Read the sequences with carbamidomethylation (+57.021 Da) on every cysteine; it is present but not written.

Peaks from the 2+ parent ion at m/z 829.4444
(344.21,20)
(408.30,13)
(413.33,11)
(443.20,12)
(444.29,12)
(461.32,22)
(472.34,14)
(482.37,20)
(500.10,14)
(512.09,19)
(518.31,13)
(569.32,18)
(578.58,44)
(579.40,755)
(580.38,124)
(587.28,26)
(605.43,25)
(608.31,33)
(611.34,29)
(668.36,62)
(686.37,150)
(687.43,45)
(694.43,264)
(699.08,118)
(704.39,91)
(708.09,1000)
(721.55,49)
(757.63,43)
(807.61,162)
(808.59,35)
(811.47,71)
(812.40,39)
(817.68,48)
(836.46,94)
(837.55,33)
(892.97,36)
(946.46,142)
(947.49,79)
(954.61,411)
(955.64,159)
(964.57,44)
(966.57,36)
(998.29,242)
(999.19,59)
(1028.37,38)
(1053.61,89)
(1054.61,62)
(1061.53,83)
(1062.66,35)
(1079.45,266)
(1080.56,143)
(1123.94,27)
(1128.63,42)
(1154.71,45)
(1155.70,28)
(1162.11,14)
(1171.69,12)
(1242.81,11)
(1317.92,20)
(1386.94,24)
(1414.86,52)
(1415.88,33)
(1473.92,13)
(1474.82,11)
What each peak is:
- y4+, 482.37
- y5+ +P, 579.40
- y6+ +D, 694.43
- y7+ +I, 807.61
- y8+ +F, 954.61
- y9+ +V, 1053.61
- y10+ +T, 1154.71
- y12+ +PY, 1414.86
- y12++, 708.09
- y13++ +V, 757.63
- b6+, 605.43
- b7+ +V, 704.39
- b9+ +FI, 964.57
- b10+ +D, 1079.45
- y12-H2O++, 699.08
- b6-H2O+, 587.28
- b7-H2O+, 686.37
- b9-H2O+, 946.46
- b10-H2O+, 1061.53
- y5+ isotope, 580.38
- y7+ isotope, 808.59
- b9-H2O+ isotope, 947.49
- y8+ isotope, 955.64
- y9+ isotope, 1054.61
- b10-H2O+ isotope, 1062.66
- b10+ isotope, 1080.56
- y10+ isotope, 1155.70
- y12+ isotope, 1415.88
Peptide call: GSVPYTVFIDPPLSR[Label:13C(6)15N(4)] - very strong, 99%
PTMs: a heavy SILAC label on R15
Molecular formula: C71[13C]6H118N14[15N]4O22
Calculated monoisotopic mass: 1656.8751 Da
Error: -0.5 ppm
Intensity explained: 78%
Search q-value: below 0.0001
From protein: Pyridine nucleotide-disulfide oxidoreductase (NWMN_0557, A0A0H3KB76)
Neutral mass: 1656.874 Da
Residues the ladder does not order: G1-S2, P4-Y5, P12-R15

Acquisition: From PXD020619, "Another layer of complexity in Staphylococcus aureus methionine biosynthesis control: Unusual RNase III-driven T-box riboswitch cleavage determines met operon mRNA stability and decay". The sample was taken from Staphylococcus aureus subsp. aureus str. Newman. The sample: strain: Newman; material: cells; medium: chemically defined medium without methionine; treatment: methionine addition after methionine deprivation; dose: 10 mM methionine. Enzyme: trypsin. Expect fragment mass errors of up to 0.5 m/z.